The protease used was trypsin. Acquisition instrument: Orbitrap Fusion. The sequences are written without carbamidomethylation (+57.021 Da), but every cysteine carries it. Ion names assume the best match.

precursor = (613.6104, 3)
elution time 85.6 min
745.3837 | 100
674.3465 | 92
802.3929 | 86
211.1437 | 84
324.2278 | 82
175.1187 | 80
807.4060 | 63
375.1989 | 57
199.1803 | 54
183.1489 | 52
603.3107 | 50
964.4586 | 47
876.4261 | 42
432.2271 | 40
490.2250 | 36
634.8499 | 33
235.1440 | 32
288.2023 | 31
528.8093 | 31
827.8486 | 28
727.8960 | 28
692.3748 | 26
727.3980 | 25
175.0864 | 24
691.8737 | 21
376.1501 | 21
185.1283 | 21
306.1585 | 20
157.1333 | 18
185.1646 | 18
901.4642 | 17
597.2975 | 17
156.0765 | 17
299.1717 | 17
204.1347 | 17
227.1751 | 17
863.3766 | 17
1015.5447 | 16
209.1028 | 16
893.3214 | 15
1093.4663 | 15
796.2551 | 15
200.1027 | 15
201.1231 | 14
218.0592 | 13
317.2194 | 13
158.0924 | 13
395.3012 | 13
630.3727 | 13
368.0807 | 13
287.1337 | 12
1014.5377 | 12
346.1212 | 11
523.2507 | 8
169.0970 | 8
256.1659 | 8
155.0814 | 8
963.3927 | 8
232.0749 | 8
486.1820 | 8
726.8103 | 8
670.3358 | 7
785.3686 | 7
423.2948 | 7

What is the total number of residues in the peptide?
Number of residues: 18.

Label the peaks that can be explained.
158.0924 (y1-NH3+), 175.1187 (y1+), 200.1027 (b2+), 256.1659 (internal-AAL), 287.1337 (y2-NH3+), 299.1717 (b3+), 375.1989 (y3+), 490.2250 (y4+), 597.2975 (b7-H2O+), 603.3107 (y5+), 674.3465 (y6+), 745.3837 (y7+), 876.4261 (y8+), 963.3927 (b10+), 1093.4663 (y10+)

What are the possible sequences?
{"QAVTSAGMGCMAALDAER": 0.99}

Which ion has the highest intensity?
The signal at m/z 745.3837 corresponds to y7+, namely the last 7 residues (AALDAER), charge 1+.